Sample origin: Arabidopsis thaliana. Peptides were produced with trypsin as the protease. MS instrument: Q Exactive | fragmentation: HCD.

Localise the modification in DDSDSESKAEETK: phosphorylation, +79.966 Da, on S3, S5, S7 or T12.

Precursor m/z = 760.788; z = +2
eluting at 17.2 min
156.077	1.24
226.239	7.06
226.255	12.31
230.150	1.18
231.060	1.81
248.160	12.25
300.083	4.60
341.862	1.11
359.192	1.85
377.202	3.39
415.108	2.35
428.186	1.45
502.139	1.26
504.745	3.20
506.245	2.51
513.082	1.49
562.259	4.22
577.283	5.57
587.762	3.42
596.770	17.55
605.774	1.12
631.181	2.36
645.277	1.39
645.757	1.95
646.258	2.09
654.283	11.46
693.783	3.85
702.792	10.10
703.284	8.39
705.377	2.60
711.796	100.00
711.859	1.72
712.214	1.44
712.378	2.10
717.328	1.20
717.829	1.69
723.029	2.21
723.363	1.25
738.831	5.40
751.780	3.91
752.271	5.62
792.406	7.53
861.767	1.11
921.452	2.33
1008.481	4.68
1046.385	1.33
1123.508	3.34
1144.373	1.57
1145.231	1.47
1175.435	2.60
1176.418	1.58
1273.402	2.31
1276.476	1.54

What is seen for y10^2 at 562.259, y9 at 1008.481 and y10 at 1123.508 fits S3 and does not fit S5. Placement on S3 fits y10^2 at 562.259, y7 at 792.406 and y9 at 1008.481; placement on S7 does not. Ion(s) y2 at 248.160, y5 at 577.283 and y7 at 792.406: match for S3, no match for T12. The answer is S3, corresponding to DDS(ph)DSESKAEETK.

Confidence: 99%
Fragment assignments:
  711.796 prec-98^2
  596.770 y11-98^2
  248.160 y2
  654.283 y12-98^2
  792.406 y7
  752.271 prec-17^2
  577.283 y5
  1008.481 y9
  300.083 b3-98
  562.259 y10^2
  751.780 prec-18^2
  377.202 y3
  1123.508 y10
  504.745 y9^2
  1175.435 b11-98
  705.377 y6
  506.245 y4
  631.181 b6-98
  415.108 b4-98
  921.452 y8
  1273.402 b11
  646.258 y11^2 isotope
  645.757 y11^2
  359.192 y3-18
  231.060 b2
  1144.373 b10
  1276.476 b12-98
  513.082 b4
  1046.385 b10-98
  502.139 b5-98
  230.150 y2-18